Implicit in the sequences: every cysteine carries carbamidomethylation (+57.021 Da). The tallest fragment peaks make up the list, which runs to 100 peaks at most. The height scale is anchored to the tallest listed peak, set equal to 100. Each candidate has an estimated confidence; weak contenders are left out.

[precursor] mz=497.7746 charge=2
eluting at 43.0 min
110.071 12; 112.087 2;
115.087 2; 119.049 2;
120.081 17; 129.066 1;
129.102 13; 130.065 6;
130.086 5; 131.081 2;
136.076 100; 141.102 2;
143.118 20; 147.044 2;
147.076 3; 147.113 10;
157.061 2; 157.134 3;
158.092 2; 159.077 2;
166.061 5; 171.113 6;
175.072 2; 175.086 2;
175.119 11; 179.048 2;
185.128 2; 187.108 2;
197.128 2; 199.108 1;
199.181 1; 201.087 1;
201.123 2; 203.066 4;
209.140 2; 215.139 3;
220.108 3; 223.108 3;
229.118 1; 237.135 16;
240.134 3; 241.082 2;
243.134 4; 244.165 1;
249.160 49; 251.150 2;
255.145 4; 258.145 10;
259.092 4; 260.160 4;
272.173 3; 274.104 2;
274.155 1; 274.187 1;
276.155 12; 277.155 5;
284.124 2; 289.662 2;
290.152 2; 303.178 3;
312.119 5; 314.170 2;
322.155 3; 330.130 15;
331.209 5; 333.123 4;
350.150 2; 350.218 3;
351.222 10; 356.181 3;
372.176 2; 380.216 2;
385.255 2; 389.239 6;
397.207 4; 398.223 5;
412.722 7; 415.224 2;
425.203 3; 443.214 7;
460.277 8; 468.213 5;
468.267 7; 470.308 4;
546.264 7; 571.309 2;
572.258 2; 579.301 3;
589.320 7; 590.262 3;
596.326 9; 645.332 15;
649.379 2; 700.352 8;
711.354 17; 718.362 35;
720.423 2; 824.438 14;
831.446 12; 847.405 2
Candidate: GLLDQHGVR - 0.99
Mods: none
Elemental formula: C42H71N15O13
Calculated monoisotopic mass: 993.5356 Da
Error: -0.9 ppm
Explained intensity: 19%
Protein's organism: Bos taurus
Order not shown by the fragments: G1-L2
Assigned peaks:
- 110.071: Imm-H
- 112.087: Imm-R-17
- 143.118: a2
- 158.092: y1-17
- 171.113: b2
- 175.119: y1
- 274.187: y2
- 290.152: y5-17^2
- 331.209: y3
- 356.181: y6^2
- 412.722: y7^2
- 468.267: y4
- 579.301: y5-17
- 596.326: y5
- 711.354: y6
- 824.438: y7
Probably co-isolated: YIEEAIEK [z=2] - y1 147.113, y2 276.155, b2 277.155, y3 389.239, y4 460.277, y5 589.320, y6 718.362, y7 831.446

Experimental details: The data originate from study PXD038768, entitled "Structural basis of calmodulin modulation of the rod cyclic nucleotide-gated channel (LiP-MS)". Taxonomy: Bos taurus. Experimental condition: material: rod outer segment membranes. Proteins were subjected to digestion with trypsin. How were the spectra acquired? On Orbitrap Exploris 480, using HCD.